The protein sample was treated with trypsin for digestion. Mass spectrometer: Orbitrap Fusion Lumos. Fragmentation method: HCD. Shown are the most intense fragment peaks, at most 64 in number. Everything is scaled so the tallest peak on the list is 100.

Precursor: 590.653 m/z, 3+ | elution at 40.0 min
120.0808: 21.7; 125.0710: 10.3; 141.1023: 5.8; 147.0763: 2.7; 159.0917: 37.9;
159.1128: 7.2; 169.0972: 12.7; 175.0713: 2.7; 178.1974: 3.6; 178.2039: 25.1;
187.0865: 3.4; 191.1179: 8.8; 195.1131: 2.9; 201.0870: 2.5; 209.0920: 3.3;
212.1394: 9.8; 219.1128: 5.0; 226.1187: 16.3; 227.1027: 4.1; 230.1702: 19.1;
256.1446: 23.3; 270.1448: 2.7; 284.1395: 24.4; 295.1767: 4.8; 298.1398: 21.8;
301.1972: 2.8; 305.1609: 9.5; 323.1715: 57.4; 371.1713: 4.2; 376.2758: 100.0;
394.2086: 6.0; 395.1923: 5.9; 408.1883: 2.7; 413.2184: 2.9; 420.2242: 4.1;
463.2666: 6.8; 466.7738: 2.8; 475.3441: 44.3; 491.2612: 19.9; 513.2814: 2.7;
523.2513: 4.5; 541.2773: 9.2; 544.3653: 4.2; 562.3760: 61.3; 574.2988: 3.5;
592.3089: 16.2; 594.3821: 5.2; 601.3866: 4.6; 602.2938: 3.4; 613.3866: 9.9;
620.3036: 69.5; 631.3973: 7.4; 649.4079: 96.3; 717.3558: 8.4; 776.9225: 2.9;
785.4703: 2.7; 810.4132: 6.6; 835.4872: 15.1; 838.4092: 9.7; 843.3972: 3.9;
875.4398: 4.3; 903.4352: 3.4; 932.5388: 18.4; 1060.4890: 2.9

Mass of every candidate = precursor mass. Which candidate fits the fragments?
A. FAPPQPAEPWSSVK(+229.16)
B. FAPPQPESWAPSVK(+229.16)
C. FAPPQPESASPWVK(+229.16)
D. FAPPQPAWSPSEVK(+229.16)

Candidate A: FAPPQPAEPWSSVK(+229.16). How many b and y ions match? 11 for A, 6 for B, 5 for C and 5 for D.

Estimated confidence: 99%
Ion assignments:
y1 376.28
y4 649.41
internal-PPQPAE 620.30
y3 562.38
internal-PPQ 323.17
y2 475.34
imm W 159.09
internal-PW 284.14
internal-PW-CO 256.14
internal-PAE 298.14
imm F 120.08
internal-PPQPA 491.26
tag ion 230.17
y6 932.54
internal-PQ 226.12
y5 835.49
internal-AP 169.10
b8 838.41
b5 541.28
a2 191.12
y4-H2O 631.40
a8 810.41
internal-APPQ 394.21
internal-PAEP 395.19
internal-AP-CO 141.10
b2 219.11
internal-PQPAE 523.25
y3-H2O 544.37
internal-PWS 371.17
internal-PPQP 420.22
internal-EP 227.10
internal-EP-H2O 209.09
b4 413.22
internal-PP 195.11
y6 2+ 466.77
internal-SS 175.07
internal-SS-CO 147.08
a5 513.28
internal-AE 201.09